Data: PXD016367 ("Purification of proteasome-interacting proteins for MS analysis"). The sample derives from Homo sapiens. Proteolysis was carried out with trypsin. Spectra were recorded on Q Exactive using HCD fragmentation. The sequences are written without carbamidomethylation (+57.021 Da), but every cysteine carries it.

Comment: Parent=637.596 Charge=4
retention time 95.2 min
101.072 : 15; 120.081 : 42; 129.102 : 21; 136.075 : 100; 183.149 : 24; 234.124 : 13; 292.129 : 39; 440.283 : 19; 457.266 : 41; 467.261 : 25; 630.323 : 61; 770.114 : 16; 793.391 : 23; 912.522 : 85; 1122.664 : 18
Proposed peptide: [+26.0157]-LAQQYYLVYQEPIPTAQLVQR - 40%
Observed mass: 2546.355 Da
Fragment ions:
101.072 : 15 imm Q; 120.081 : 42 ?; 129.102 : 21 ?; 136.075 : 100 imm Y; 183.149 : 24 a2; 234.124 : 13 ?; 292.129 : 39 int QY; 440.283 : 19 ?; 457.266 : 41 ?; 467.261 : 25 b4; 630.323 : 61 b5; 770.114 : 16 ?; 793.391 : 23 b6; 912.522 : 85 y8; 1122.664 : 18 y10